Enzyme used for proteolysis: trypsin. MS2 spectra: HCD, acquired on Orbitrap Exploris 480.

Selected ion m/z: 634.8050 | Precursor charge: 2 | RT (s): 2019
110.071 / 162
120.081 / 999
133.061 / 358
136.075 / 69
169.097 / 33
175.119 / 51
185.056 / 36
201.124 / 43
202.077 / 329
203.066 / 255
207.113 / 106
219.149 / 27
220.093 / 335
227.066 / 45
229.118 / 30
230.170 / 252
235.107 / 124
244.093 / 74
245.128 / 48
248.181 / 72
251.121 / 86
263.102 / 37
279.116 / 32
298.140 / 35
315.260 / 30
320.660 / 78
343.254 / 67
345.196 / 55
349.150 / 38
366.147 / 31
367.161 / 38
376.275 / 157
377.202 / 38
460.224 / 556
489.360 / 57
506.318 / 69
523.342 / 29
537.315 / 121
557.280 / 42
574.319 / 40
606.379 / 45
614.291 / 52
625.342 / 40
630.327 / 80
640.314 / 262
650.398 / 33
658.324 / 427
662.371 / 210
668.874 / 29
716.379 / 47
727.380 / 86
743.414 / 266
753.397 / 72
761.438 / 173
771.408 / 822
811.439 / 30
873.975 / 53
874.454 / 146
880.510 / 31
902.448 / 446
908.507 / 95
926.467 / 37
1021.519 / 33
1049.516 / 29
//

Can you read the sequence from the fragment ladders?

Given a precursor m/z of 634.8050 and a charge of 2+, the neutral mass equals 1267.595 Da.

Beginning at water plus a proton (19.018), read the y ions from the C-terminus:
y1 133.061: +114.043 = N
y2 220.093: +87.032 = S
y3 367.161: +147.068 = F
Spacing between the final y ion and MH+: 901.44 = an unresolved gap

Start at 1.007 (a proton) and follow the b series from the N-terminus:
b1 345.196: +344.189 = D with the terminal +229.16
b2 460.224: +115.028 = D
b3 557.280: +97.056 = P
b4 658.324: +101.044 = T
b5 771.408: +113.084 = L/I
b6 902.448: +131.040 = M
b7 1049.516: +147.068 = F
Whole peptide (MH+, less water) minus the last b ion: 201.08 = a gap that could be N + S

The spectrum is assigned to [TMT6plex]-DDPTLMFSN, calculated mass 1267.596 Da. The masses do not tell L from I, so that choice is not read from the ladders.

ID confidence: 0.99
Peak labels: {"y1": 133.061, "y2": 220.093, "y3": 367.161, "b1": 345.196, "b2": 460.224, "b3": 557.280, "b4": 658.324, "b5": 771.408, "b6": 902.448, "b7": 1049.516, "y2-NH3": 203.066, "y3-H2O": 349.150, "b4-H2O": 640.314, "b5-H2O": 753.397, "a4": 630.327, "a5": 743.414, "a6": 874.454, "a7": 1021.519, "int FS-CO": 207.113, "int FS": 235.107, "int MF-CO": 251.121, "int MF": 279.116, "int MFS": 366.147, "Imm-F": 120.081, "cleaved tag": 230.170}